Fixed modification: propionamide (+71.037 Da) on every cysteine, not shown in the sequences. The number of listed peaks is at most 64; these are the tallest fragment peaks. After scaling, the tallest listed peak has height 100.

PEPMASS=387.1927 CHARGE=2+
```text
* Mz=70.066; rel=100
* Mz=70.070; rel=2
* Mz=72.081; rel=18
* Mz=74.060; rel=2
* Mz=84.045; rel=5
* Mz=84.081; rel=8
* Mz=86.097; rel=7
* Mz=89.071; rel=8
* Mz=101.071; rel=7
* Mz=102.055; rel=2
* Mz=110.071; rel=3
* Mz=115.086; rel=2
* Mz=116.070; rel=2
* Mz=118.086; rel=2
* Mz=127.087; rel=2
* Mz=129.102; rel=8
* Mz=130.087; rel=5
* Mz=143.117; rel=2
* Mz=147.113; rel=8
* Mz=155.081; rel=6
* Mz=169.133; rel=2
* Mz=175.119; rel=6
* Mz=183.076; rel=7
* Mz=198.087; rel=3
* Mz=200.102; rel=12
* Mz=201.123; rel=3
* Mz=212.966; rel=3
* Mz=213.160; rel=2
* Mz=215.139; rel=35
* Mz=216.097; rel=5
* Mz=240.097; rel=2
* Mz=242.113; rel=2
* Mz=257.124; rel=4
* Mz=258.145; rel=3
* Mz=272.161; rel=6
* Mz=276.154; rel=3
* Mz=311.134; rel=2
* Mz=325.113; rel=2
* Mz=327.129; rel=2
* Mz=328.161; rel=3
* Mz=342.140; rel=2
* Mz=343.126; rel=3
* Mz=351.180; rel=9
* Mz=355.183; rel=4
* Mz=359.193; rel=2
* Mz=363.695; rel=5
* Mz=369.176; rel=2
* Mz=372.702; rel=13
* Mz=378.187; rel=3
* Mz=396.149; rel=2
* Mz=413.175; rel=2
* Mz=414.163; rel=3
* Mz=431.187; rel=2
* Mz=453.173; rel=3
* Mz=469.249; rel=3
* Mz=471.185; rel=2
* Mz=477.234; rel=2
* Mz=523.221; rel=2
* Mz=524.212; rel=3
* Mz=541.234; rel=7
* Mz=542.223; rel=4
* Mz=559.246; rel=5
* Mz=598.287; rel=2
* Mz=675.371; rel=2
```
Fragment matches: 118.09 y1, 215.14 y2, 272.16 y3, 359.19 y4, 200.10 b2, 328.16 b3, 559.25 b6, 183.08 b2-NH3, 311.13 b3-NH3, 541.23 b6-H2O, 542.22 b6-NH3, 378.19 parent-H2O^2, 127.09 int(GP-CO), 155.08 int(GP), 198.09 int(QS-H2O), 216.10 int(QS), 242.11 int(SGP), 257.12 int(QQ), 431.19 int(QQSS), 70.07 P immonium, 72.08 V immonium, 84.05 Q-NH3 immonium, 101.07 Q immonium
Candidates, best first:
  AQQSSGPV: secure, 99%
Modified residues: none
Monoisotopic mass: 772.3715 Da
Matched intensity: 62%
Stretches of unproven order: A1-Q2

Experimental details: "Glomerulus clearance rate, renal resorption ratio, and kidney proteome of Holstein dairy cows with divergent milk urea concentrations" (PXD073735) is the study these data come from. Species: Bos taurus. Sample details: strain: German Holstein; material: kidney cortex and medulla; medium: total mixed ration, 15% crude protein. The peptides come from proteins digested with trypsin. These spectra were measured on Q Exactive HF.